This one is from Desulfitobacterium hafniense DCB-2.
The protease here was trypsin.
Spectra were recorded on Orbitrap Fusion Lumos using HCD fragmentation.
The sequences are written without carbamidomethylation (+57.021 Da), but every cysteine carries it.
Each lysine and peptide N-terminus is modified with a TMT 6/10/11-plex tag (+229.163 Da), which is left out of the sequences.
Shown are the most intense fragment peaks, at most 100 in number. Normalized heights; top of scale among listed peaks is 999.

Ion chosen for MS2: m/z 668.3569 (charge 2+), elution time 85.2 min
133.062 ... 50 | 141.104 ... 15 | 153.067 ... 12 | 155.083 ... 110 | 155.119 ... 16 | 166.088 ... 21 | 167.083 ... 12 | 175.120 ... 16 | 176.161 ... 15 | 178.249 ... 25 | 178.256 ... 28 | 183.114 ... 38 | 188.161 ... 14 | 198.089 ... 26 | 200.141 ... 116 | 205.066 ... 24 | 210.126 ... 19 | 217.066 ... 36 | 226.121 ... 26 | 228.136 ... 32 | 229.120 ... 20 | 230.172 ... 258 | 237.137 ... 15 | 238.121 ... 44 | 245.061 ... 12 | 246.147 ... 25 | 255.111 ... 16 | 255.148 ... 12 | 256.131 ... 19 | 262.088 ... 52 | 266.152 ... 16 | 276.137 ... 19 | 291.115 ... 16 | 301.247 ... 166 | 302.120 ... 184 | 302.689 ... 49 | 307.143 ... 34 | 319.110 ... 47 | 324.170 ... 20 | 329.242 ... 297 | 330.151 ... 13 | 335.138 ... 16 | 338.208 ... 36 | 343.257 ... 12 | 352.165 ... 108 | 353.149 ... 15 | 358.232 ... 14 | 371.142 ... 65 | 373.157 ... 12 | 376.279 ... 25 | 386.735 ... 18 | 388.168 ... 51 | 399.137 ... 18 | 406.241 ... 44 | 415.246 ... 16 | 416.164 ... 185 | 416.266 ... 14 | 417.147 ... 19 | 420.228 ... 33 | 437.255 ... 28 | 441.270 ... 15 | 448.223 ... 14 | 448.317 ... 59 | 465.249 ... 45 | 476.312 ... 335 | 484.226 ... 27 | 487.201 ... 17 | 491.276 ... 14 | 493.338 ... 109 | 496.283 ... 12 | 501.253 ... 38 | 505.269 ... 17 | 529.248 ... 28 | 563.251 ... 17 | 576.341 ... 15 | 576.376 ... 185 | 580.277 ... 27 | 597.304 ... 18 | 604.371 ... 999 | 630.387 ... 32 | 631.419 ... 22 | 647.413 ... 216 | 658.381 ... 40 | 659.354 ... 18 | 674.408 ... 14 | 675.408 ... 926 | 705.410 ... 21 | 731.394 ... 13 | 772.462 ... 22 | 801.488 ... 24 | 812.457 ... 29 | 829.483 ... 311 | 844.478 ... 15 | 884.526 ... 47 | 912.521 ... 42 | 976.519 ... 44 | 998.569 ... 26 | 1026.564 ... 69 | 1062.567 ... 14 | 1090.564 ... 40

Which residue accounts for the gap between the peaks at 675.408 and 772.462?
Taking the difference yields 97.054, in agreement with proline (P), residue mass 97.053.

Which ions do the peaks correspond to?
y1	133.062
internal PG	155.083
internal GM[Oxidation]	205.066
internal APG	226.121
y2-18	228.136
y2-17	229.120
tag ion	230.172
y2	246.147
internal M[Oxidation]N	262.088
internal FQ	276.137
a1	301.247
internal PGM[Oxidation]	302.120
internal GM[Oxidation]N	319.110
b1	329.242
internal APGM[Oxidation]	373.157
internal PGM[Oxidation]N	416.164
a2	448.317
b2	476.312
internal PGM[Oxidation]NI	529.248
a3	576.376
y6-64	597.304
b3	604.371
a4	647.413
b4-17	658.381
p-18(2+)	659.354
b4	675.408
b5	772.462
a6	801.488
b6-17	812.457
b6	829.483
b7-64	912.521
b7	976.519
b8-64	1026.564
a8	1062.567
b8	1090.564

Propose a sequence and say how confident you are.
1) VFQAPGM[Oxidation]NIN (99%)

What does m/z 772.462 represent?
At m/z 772.462: b5, corresponding to the first 5 residues (VFQAP), charge 1+.

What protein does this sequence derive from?
4-phytase (Dhaf_0453, B8G1Z7), residues 280 to 289.

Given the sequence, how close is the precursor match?
Calculated m/z: 668.3501; error: +10.2 ppm.

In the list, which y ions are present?
y1 and y2.